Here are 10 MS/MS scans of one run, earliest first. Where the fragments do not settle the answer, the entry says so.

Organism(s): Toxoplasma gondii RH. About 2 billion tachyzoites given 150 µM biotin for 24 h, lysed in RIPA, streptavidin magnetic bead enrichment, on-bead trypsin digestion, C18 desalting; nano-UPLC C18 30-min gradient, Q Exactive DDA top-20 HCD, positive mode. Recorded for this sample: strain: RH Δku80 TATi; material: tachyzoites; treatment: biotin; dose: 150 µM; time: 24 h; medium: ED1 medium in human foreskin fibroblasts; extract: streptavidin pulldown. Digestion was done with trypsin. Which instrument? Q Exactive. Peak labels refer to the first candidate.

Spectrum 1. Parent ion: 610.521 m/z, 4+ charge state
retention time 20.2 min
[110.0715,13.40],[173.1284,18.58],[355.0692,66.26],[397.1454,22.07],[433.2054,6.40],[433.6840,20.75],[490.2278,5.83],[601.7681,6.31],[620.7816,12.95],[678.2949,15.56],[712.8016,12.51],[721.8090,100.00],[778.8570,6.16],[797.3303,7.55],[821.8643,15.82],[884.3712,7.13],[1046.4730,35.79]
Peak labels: imm(H) at 110.0715; int(SN[Deamidated]GH) at 397.1454; b8-H2O++ at 433.6840; b9-H2O++ at 490.2278; y11++ at 620.7816; y12++ at 678.2949; y13-H2O++ at 712.8016; y13++ at 721.8090; b7 at 797.3303; y15++ at 821.8643; b8 at 884.3712; y9 at 1046.4730
Hits:
1. HKETDGESISN[Deamidated]GHPEEETTQGR	probable, 90%
Measured neutral mass: 2438.055 Da | Residues the ladder does not order: H1-E7, G12-H13, P14-R22

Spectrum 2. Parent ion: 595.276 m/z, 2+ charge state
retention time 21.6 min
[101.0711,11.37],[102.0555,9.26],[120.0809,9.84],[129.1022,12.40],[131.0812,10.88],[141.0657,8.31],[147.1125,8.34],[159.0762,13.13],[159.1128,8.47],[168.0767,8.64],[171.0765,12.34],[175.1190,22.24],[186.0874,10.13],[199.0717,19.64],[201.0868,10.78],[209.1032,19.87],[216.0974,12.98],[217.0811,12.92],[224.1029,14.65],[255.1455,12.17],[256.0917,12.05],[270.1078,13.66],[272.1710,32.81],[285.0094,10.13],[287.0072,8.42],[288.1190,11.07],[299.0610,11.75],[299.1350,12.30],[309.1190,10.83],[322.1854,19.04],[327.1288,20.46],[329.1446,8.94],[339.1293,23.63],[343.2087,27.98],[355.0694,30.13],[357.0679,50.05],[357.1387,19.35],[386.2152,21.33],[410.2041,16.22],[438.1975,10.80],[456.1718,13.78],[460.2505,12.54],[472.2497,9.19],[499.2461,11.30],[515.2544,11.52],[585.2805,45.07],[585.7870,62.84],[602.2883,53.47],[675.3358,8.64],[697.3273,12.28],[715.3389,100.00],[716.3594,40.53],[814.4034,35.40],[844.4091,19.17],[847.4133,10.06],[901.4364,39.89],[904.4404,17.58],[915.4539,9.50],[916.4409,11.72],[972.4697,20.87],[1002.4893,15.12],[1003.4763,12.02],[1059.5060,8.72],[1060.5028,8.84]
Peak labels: a1 at 102.0555; y1 at 175.1190; b2-H2O at 199.0717; b2 at 217.0811; y2-NH3 at 255.1455; b3-H2O at 270.1078; y2 at 272.1710; b3 at 288.1190; y3 at 343.2087; b4-H2O at 357.1387; y4 at 472.2497; y6-H2O at 697.3273; y6 at 715.3389; y7 at 814.4034; y8 at 901.4364; y9 at 972.4697; y10 at 1059.5060; y10 iso1 at 1060.5028
Hits:
1. ESASVENEAPR with an M+1 precursor	probable, 90%
Measured neutral mass: 1188.537 Da (M+1 peak) | Residues the ladder does not order: E6-N7

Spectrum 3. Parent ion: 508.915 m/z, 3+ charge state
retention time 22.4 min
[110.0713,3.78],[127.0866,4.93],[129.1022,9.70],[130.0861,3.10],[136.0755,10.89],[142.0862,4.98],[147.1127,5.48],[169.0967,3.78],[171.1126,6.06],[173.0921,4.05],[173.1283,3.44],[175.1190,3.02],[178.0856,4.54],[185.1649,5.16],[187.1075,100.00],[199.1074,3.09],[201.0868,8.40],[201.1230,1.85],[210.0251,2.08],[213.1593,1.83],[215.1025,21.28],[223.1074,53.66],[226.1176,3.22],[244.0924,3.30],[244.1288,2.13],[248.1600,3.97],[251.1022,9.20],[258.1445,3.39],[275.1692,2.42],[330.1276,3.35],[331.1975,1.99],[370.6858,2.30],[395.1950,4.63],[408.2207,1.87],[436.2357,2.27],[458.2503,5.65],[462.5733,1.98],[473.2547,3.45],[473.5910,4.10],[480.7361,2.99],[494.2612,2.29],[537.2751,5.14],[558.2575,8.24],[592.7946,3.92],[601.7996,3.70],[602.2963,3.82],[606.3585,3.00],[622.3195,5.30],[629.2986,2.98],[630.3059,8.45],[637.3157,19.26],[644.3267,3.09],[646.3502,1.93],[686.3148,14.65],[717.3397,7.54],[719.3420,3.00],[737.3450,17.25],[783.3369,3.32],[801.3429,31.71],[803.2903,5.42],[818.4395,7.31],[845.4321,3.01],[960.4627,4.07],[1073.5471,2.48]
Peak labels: y1-H2O at 129.1022; y1-NH3 at 130.0861; imm(Y) at 136.0755; y1 at 147.1127; a2 at 223.1074; b2 at 251.1022; y2-NH3 at 258.1445; y2 at 275.1692; b7-H2O++ at 395.1950; y8++ at 480.7361; y9++ at 537.2751; y10-H2O++ at 592.7946; y10++ at 601.7996; y10++ iso1 at 602.2963; y5 at 630.3059; y11++ at 637.3157; y6 at 717.3397; y7 at 845.4321; y8 at 960.4627; y9 at 1073.5471
Hits:
1. SYAEIDKSPEEQK with an M+1 precursor	secure, 99%
Measured neutral mass: 1523.723 Da (M+1 peak) | Residues the ladder does not order: S1-Y2, P9-E11

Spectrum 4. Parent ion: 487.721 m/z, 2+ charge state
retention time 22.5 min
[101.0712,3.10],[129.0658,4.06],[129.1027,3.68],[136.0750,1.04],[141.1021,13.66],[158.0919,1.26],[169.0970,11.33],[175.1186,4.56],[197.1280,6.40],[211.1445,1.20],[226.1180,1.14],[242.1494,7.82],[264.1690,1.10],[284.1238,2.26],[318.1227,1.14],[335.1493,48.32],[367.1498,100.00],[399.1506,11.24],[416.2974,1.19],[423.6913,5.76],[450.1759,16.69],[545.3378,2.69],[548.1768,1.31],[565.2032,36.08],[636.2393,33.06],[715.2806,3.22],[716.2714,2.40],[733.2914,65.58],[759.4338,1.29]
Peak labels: a2 at 101.0712; b2 at 129.0658; int(PA-CO) at 141.1021; y1-NH3 at 158.0919; int(PA) at 169.0970; y1 at 175.1186; int(LP) at 211.1445; b3 at 242.1494; int(PAN[Deamidated]) at 284.1238; y2-NH3 at 318.1227; y2 at 335.1493; y6++ at 367.1498; int(PAN[Deamidated]D) at 399.1506; y7++ at 423.6913; y3 at 450.1759; y4-NH3 at 548.1768; y4 at 565.2032; y5 at 636.2393; y6-H2O at 715.2806; y6-NH3 at 716.2714; y6 at 733.2914
Hits:
1. GALPAN[Deamidated]DC[Carbamidomethyl]R	secure, 99%
Measured neutral mass: 973.427 Da | Residues the ladder does not order: G1-A2

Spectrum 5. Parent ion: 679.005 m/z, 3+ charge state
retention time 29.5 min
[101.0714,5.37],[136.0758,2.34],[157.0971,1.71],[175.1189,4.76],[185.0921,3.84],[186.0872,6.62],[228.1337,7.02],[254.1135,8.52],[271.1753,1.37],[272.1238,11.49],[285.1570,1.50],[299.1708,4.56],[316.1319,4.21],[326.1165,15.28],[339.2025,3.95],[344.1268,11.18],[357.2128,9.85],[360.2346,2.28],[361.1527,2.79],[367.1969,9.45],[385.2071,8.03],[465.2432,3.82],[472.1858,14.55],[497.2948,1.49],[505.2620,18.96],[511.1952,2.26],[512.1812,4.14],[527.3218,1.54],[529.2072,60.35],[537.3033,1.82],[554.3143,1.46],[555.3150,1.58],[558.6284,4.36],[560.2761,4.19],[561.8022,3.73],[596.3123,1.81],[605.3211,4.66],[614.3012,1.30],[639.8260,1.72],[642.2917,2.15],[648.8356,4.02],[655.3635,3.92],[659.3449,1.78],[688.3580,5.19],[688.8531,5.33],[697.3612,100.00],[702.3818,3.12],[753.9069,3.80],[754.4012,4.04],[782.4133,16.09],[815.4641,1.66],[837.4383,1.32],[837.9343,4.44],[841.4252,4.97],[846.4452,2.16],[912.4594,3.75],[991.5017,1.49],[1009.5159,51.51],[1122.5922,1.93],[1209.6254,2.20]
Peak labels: imm(Q) at 101.0714; int(PS-CO) at 157.0971; y1 at 175.1189; int(PS) at 185.0921; int(QG) at 186.0872; int(VQ) at 228.1337; int(PSS-H2O) at 254.1135; int(PSS) at 272.1238; int(VQG) at 285.1570; int(QGL) at 299.1708; a3 at 316.1319; b3-H2O at 326.1165; int(LPAG) at 339.2025; b3 at 344.1268; y3 at 360.2346; int(LPSS) at 385.2071; b4 at 472.1858; y4 at 497.2948; y10++ at 505.2620; b5-H2O at 511.1952; b5-NH3 at 512.1812; b5 at 529.2072; y5 at 554.3143; y11++ at 561.8022; y12-H2O++ at 596.3123; y12++ at 605.3211; y13-H2O++ at 639.8260; b6 at 642.2917; y13++ at 648.8356; y6 at 655.3635; y14-H2O++ at 688.3580; y14-NH3++ at 688.8531; y14++ at 697.3612; y15++ at 753.9069; y16++ at 782.4133; y17-H2O++ at 837.4383; y17-NH3++ at 837.9343; y8 at 841.4252; y17++ at 846.4452; y9 at 912.4594; y10-H2O at 991.5017; y10 at 1009.5159; y11 at 1122.5922; y12 at 1209.6254
Hits:
1. C[Pyro-carbamidomethyl]TVQGLPSSLPAGETGHGKR	favoured, 70%
Measured neutral mass: 2033.993 Da

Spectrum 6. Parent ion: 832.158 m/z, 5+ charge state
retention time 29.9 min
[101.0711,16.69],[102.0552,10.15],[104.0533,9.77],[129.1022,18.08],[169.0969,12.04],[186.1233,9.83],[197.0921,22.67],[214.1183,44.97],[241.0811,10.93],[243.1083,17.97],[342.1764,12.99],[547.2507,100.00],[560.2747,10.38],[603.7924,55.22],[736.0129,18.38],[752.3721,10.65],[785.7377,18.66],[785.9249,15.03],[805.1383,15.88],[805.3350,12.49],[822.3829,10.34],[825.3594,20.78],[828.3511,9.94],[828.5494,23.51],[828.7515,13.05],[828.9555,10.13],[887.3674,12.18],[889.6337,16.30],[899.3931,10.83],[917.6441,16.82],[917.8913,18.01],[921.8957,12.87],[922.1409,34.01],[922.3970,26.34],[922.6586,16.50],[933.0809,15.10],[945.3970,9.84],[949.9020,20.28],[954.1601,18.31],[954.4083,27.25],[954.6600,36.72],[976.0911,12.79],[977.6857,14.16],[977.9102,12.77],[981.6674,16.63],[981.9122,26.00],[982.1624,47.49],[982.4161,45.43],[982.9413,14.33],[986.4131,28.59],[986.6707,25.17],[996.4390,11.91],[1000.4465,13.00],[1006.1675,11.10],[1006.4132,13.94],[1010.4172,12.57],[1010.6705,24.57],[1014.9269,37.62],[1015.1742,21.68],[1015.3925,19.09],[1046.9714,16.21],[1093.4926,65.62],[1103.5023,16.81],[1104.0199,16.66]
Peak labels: imm(Q) at 101.0711; imm(E) at 102.0552; imm(M) at 104.0533; y1-H2O at 129.1022; a2 at 186.1233; b2-NH3 at 197.0921; b2 at 214.1183; b3 at 342.1764; y9++ at 547.2507; y10++ at 603.7924; y18+++ at 736.0129; y6 at 752.3721; y20+++ at 822.3829; parent-NH3^5 at 828.3511; parent-NH3^5 iso1 at 828.5494; parent-NH3^5 iso2 at 828.7515; parent-NH3^5 iso3 at 828.9555; b23+++ at 945.3970; y8 at 996.4390; y17++ at 1046.9714; y9 at 1093.4926
Hits:
1. VNQEEEEDKEETDDMQLEEKEQQDLPEDHYGTFK with an M+2 precursor	outside chance, 35%
2. VNQEEEEDKEETDDMQ[Deamidated]LEEKEQQDLPEDHYGTFK with an M+1 precursor	outside chance, 25%
3. VNQEEEEDKEETDDMQLEEKEQQ[Deamidated]DLPEDHYGTFK with an M+1 precursor	outside chance, 15%
4. VNQEEEEDKEETDDMQLEEKEQ[Deamidated]QDLPEDHYGTFK with an M+1 precursor	outside chance, 15%
The extra dalton could be deamidation or an isotope peak.
Measured neutral mass: 4155.754 Da (M+2 peak)

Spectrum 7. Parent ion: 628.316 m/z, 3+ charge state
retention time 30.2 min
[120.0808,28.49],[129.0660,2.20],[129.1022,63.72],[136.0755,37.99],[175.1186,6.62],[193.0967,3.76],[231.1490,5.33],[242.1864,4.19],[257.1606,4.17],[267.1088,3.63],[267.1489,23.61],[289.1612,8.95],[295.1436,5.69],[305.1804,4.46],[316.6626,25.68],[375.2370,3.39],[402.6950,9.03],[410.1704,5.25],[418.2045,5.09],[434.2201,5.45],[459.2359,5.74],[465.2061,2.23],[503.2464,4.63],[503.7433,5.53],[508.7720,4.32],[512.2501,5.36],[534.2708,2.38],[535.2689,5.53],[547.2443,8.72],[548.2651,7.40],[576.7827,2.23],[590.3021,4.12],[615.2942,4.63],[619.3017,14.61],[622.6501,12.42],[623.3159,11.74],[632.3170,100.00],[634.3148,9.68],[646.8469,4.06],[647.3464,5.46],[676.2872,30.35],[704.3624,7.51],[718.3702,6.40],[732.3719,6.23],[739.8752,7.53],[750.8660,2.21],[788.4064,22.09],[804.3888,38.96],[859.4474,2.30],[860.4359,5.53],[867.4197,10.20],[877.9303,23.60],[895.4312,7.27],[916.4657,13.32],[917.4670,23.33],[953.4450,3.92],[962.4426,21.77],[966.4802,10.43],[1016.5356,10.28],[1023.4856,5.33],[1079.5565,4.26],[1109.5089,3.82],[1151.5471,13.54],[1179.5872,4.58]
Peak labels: imm(Y) at 136.0755; y1 at 175.1186; y5++ at 316.6626; y3 at 375.2370; b4 at 465.2061; b10-H2O++ at 503.2464; b10-H2O++ iso1 at 503.7433; b10++ at 512.2501; y4 at 535.2689; y5-NH3 at 615.2942; y5 at 632.3170; b7 at 732.3719; y7 at 788.4064; y8 at 859.4474; b8 at 895.4312; y9 at 916.4657; b9 at 966.4802; b10 at 1023.4856; b12 at 1151.5471
Hits:
1. TPHEPLGYAGAGVPC[Carbamidomethyl]LSR with an M+1 precursor	secure, 99%
Measured neutral mass: 1881.926 Da (M+1 peak) | Residues the ladder does not order: T1-E4, P5-G7, L16-S17
Probably co-isolated: KFEADLYVLKEEEGGR (3+, m/z 628.32): y3 at 289.1612; y4 at 418.2045; y5 at 547.2443; y6 at 676.2872; b6 at 704.3624; y7 at 804.3888; b7 at 867.4197; y8 at 917.4670; y9 at 1016.5356

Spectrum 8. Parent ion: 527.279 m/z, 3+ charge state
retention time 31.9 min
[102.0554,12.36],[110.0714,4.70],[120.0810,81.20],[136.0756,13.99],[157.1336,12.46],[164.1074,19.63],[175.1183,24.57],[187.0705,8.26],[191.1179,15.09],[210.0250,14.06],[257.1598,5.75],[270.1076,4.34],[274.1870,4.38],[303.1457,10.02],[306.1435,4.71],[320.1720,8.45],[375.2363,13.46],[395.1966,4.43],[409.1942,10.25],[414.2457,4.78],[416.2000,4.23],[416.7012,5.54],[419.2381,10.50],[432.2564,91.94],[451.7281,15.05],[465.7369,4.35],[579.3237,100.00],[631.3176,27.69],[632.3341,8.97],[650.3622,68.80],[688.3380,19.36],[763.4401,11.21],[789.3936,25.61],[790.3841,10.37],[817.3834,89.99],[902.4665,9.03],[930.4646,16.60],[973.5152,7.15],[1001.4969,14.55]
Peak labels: imm(E) at 102.0554; imm(F) at 120.0810; imm(Y) at 136.0756; y1 at 175.1183; int(GE) at 187.0705; y2-NH3 at 257.1598; int(PN[Deamidated]G) at 270.1076; y2 at 274.1870; b2-NH3 at 303.1457; int(FGT) at 306.1435; b2 at 320.1720; y3 at 375.2363; b7++ at 409.1942; y4-H2O at 414.2457; b3 at 419.2381; y4 at 432.2564; b8++ at 465.7369; y5 at 579.3237; b5 at 631.3176; y6 at 650.3622; b6 at 688.3380; y7 at 763.4401; b7 at 817.3834; a8 at 902.4665; b8 at 930.4646; b9 at 1001.4969
Hits:
1. YRVPN[Deamidated]GELAFGTVR	secure, 98%
Measured neutral mass: 1578.815 Da | Residues the ladder does not order: Y1-R2, P4-N5

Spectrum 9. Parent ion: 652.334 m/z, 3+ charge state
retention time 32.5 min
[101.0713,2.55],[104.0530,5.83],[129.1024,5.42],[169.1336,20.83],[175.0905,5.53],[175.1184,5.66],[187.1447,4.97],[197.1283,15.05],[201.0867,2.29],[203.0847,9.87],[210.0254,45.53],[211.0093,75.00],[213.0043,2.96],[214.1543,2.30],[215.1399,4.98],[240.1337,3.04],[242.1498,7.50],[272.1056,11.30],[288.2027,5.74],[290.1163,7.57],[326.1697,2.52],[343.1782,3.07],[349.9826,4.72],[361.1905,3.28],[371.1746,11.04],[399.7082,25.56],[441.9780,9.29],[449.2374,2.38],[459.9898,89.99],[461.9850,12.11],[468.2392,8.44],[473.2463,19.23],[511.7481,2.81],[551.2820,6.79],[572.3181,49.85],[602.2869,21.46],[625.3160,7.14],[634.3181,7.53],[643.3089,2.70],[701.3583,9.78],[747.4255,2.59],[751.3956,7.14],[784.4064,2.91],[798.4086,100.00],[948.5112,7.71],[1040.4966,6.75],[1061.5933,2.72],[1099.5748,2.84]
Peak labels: imm(M) at 104.0530; a2 at 175.0905; y1 at 175.1184; b2 at 203.0847; b3-H2O at 272.1056; b3 at 290.1163; int(PVE) at 326.1697; b4-H2O at 371.1746; y8++ at 399.7082; y9++ at 449.2374; y5 at 473.2463; y6 at 602.2869; y7 at 701.3583; y8 at 798.4086; b11-H2O at 1040.4966; y11 at 1099.5748
Hits:
1. MASVPVN[Deamidated]GVTTVPVEGGPSR	probable, 90%
Measured neutral mass: 1953.980 Da | Residues the ladder does not order: M1-A2, V4-V9, G16-S19

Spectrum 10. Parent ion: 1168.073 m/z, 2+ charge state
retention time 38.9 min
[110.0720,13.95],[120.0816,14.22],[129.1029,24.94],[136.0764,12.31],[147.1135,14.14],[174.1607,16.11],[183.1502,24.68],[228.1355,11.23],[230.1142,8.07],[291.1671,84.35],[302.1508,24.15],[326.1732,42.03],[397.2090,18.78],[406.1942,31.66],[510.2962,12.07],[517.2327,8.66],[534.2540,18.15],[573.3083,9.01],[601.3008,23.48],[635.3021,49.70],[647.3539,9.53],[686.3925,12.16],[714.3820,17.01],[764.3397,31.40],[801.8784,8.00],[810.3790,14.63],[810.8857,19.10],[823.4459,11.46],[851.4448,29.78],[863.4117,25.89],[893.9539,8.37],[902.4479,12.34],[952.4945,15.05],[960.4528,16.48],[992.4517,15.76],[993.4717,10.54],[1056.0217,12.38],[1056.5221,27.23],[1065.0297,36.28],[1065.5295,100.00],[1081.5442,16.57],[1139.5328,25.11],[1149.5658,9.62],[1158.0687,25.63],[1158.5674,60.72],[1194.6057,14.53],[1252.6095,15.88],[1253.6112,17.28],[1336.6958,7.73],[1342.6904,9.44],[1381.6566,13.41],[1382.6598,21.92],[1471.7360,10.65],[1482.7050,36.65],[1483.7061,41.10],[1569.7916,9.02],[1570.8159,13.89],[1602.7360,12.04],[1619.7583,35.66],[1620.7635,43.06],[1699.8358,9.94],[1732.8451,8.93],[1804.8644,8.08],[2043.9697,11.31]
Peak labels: imm(H) at 110.0720; imm(F) at 120.0816; y1-H2O at 129.1029; y1 at 147.1135; int(TQ) at 230.1142; y3 at 291.1671; b3 at 302.1508; int(PID) at 326.1732; int(PIDA) at 397.2090; y4 at 406.1942; int(PIDAL) at 510.2962; y5-NH3 at 517.2327; y5 at 534.2540; a6 at 573.3083; b6 at 601.3008; y6 at 635.3021; int(PIDALH) at 647.3539; a7 at 686.3925; b7 at 714.3820; y7 at 764.3397; y14-NH3++ at 801.8784; y14++ at 810.3790; y14++ iso1 at 810.8857; a8 at 823.4459; b8 at 851.4448; y8 at 863.4117; y16++ at 902.4479; b9 at 952.4945; y9 at 992.4517; y19-H2O++ at 1056.0217; y19-NH3++ at 1056.5221; y19++ at 1065.0297; y19++ iso1 at 1065.5295; b10 at 1081.5442; y10 at 1139.5328; parent-H2O++ at 1158.0687; parent-NH3++ at 1158.5674; b11 at 1194.6057; y11 at 1252.6095; y11 iso1 at 1253.6112; y12 at 1381.6566; y12 iso1 at 1382.6598; y13 at 1482.7050; y13 iso1 at 1483.7061; b14 at 1569.7916; y14-NH3 at 1602.7360; y14 at 1619.7583; y14 iso1 at 1620.7635; y15 at 1732.8451
Hits:
1. GFPIDALHTELFEVETQDGSK with an M+2 precursor	secure, 99%
Measured neutral mass: 2334.131 Da (M+2 peak) | Residues the ladder does not order: G1-F2, I4-D5, G19-S20